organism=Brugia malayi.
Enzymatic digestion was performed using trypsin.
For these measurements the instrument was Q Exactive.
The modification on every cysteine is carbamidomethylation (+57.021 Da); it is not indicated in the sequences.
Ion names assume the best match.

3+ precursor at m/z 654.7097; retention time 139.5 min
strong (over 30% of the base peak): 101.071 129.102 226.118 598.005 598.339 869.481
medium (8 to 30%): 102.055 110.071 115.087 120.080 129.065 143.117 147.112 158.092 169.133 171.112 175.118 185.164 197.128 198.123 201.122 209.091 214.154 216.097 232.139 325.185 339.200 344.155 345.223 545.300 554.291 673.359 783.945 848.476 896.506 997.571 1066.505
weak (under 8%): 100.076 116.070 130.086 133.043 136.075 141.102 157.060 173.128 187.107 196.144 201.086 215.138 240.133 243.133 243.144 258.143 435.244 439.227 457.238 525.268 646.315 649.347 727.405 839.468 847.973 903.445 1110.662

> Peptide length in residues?
Length: 18 residues.

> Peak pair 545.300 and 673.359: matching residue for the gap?
For a gap of 128.059, the match is glutamine (Q), with residue mass 128.059.

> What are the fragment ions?
175.118 → y1
232.139 → y2
345.223 → y3
545.300 → y5
673.359 → y6
869.481 → y8
435.244 → y8(2+)
997.571 → y9
1110.662 → y10
727.405 → y13(2+)
783.945 → y14(2+)
847.973 → y15(2+)
896.506 → y16(2+)
598.005 → y16(3+)
171.112 → b2
158.092 → y1-17
457.238 → y4-17
839.468 → y15-17(2+)
143.117 → a2
325.185 → internal PVQ
339.200 → internal PQI
344.155 → internal SQQ
525.268 → internal PVQAE
554.291 → internal PQISQ
101.071 → Imm-Q
102.055 → Imm-E
598.339 → y16(3+) M+1
848.476 → y15(2+) M+1

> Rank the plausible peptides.
VAPQISQQLKPVQAEIGR
Estimated probability: 0.99